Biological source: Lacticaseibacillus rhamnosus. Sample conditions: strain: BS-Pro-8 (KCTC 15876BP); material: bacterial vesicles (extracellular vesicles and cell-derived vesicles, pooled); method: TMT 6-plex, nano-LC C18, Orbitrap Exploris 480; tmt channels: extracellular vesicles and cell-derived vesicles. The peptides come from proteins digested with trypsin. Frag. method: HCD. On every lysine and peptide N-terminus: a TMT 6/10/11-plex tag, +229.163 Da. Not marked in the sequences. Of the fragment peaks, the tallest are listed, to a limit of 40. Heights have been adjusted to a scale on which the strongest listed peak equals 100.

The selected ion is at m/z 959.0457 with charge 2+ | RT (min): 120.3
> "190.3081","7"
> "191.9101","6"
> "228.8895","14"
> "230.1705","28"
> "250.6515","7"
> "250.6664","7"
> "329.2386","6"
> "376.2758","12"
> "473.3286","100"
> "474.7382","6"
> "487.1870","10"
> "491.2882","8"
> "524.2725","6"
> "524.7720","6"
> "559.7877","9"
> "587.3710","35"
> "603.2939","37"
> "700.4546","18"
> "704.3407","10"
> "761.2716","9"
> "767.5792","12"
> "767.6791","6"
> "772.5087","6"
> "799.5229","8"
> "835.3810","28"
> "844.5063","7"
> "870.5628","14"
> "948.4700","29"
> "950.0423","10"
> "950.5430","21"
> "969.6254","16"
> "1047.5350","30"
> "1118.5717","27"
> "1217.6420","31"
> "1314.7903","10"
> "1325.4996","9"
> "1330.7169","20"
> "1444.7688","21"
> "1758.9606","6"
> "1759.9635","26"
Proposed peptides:
  GNSDTMIVAVINPK: 0.99
Calculated mass: 1916.0807 Da | Mass error: -2.0 ppm | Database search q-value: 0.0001 | Stretches of unproven order: G1-D4
Annotated peaks: y1 = 376.2758; y2 = 473.3286; y3 = 587.3710; y4 = 700.4546; y5 = 799.5229; y6 = 870.5628; y7 = 969.6254; y10 = 1314.7903; b4 = 603.2939; b5 = 704.3407; b6 = 835.3810; b7 = 948.4700; b8 = 1047.5350; b9 = 1118.5717; b10 = 1217.6420; b11 = 1330.7169; b12 = 1444.7688; p-H2O++ = 950.0423; p-NH3++ = 950.5430; intact tag = 230.1705